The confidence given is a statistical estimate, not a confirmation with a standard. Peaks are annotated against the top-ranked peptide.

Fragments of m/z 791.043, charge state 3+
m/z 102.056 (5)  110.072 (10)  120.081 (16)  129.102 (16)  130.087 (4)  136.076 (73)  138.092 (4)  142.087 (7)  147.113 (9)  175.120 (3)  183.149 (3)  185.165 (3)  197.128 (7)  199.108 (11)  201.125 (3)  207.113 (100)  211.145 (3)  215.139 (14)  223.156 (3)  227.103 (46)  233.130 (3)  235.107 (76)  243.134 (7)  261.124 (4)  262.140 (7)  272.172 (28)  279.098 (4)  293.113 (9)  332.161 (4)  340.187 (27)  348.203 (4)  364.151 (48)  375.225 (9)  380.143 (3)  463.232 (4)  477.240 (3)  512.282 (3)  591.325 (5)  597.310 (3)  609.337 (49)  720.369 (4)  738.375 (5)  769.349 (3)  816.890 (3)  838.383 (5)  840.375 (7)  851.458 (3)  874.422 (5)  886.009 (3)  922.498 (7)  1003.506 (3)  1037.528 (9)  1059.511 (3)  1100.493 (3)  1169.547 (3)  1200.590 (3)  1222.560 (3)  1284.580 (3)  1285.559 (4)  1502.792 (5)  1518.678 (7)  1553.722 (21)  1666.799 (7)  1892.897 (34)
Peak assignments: 147.113 [y1], 262.140 [y2], 375.225 [y3], 512.282 [y4], 609.337 [y5], 738.375 [y6], 851.458 [y7], 922.498 [y8], 1037.528 [y9], 1200.590 [y10], 235.107 [b2], 364.151 [b3], 477.240 [b4], 840.375 [b7], 1100.493 [b9], 129.102 [y1-H2O], 130.087 [y1-NH3], 591.325 [y5-H2O], 720.369 [y6-H2O], 207.113 [a2], 183.149 [internal LP-CO], 199.108 [internal EP-CO], 211.145 [internal LP], 215.139 [internal EL-CO], 227.103 [internal EP], 233.130 [internal PY-CO], 243.134 [internal EL], 261.124 [internal PY], 279.098 [internal YD], 293.113 [internal YE], 332.161 [internal PYA], 340.187 [internal ELP], 348.203 [internal PHI], 463.232 [internal PHID], 102.056 [imm. E], 110.072 [imm. H], 136.076 [imm. Y]
Best candidate: AYELPELPYAYDALEPHIDK with an aluminium ion in place of three protons (+23.958 Da); the site is not settled (prob. 90%)
Protein match: Superoxide dismutase [Mn] (sodA, P54375)
Location: 2-21
Organism: Bacillus subtilis

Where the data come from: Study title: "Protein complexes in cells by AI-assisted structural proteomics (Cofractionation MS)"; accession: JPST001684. The sample was sourced from Bacillus subtilis subsp. subtilis str. 168. Sample details: strain: 168. Peptides were generated by digestion with trypsin. The measurements were made on Q Exactive.